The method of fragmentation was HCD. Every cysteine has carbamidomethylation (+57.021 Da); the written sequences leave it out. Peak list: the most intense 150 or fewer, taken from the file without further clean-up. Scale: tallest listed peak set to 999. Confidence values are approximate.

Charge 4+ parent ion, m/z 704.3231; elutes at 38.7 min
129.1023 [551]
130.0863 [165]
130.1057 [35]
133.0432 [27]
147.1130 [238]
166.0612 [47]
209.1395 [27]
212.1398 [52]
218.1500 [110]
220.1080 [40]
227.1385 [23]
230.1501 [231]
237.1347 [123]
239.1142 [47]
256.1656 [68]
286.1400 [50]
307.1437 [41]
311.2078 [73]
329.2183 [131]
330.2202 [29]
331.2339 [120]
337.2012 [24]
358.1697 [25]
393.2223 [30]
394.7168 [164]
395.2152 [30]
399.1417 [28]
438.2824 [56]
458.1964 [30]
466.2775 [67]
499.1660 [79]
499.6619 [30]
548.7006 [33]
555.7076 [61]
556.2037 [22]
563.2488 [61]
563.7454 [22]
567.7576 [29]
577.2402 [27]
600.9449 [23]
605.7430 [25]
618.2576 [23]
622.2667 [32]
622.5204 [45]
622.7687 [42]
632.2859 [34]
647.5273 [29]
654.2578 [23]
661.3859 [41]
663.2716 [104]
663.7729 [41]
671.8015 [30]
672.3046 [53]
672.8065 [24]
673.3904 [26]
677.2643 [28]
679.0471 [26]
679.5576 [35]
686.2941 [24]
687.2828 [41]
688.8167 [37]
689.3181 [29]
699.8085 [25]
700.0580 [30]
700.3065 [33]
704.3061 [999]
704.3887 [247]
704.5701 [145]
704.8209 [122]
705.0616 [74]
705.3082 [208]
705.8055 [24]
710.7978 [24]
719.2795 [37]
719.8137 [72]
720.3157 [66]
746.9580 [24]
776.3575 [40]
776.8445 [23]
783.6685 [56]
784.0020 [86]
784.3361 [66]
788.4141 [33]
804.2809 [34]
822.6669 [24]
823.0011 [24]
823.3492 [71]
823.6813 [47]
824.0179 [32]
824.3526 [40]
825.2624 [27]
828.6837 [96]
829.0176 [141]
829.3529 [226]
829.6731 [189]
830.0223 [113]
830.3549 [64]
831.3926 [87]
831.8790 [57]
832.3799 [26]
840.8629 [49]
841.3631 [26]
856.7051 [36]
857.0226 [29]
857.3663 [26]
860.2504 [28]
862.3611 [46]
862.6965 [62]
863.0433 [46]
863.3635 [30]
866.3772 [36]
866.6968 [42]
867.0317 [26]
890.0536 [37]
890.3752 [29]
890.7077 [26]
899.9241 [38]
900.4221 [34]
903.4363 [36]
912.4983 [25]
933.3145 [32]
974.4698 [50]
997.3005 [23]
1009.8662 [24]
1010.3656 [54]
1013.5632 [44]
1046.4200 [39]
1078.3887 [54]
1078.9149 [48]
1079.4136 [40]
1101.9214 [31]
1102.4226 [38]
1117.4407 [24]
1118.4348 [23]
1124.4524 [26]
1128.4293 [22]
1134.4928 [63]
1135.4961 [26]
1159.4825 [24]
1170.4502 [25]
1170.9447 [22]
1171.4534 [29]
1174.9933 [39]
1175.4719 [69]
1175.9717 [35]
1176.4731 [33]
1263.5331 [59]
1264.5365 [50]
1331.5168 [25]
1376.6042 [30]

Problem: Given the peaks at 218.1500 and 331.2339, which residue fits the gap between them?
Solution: The observed gap, 113.0839, agrees with the residue mass of leucine or isoleucine (L/I), 113.0841.

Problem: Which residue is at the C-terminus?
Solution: The residue is lysine (K).

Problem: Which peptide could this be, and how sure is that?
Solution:
  TKVHTECCHGDLLECADDRADLAK [0.99]

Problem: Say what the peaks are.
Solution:
* 129.10 = y1-H2O
* 147.11 = y1
* 230.15 = b2
* 829.35 = b21^3 2nd isotope
* 130.09 = y1-NH3
* 394.72 = y7^2
* 829.02 = b21^3 isotope
* 329.22 = b3
* 237.13 = internal-VH
* 331.23 = y3
* 218.15 = y2
* 663.27 = b11^2
* 828.68 = b21^3
* 831.39 = y15^2
* 784.00 = y20^3 isotope
* 311.21 = b3-H2O
* 719.81 = b12^2
* 466.28 = b4
* 720.32 = b12^2 isotope
* 784.34 = y20^3 2nd isotope
* 831.88 = b14-H2O^2
* 438.28 = a4
* 783.67 = y20^3
* 212.14 = b2-H2O
* 286.14 = b7^3
* 239.11 = internal-HT
* 622.52 = y21^4 isotope
* 622.77 = y21^4 2nd isotope
* 663.77 = b11^2 isotope
* 776.36 = b13^2
* 1174.99 = y20^2
* 899.92 = y16^2
* 890.05 = b23^3
* 866.38 = b22^3
* 130.11 = y1-H2O isotope
* 900.42 = y16^2 isotope
* 632.29 = y11^2
* 700.31 = p-NH3^4 isotope
* 622.27 = y21^4
* 458.20 = internal-ADDR
* 395.22 = y7^2 isotope
* 700.06 = p-NH3^4
* 330.22 = b3 isotope
* 133.04 = imm. C(cam)
* 209.14 = internal-VH-CO
* 832.38 = b14-H2O^2 isotope
* 337.20 = y6^2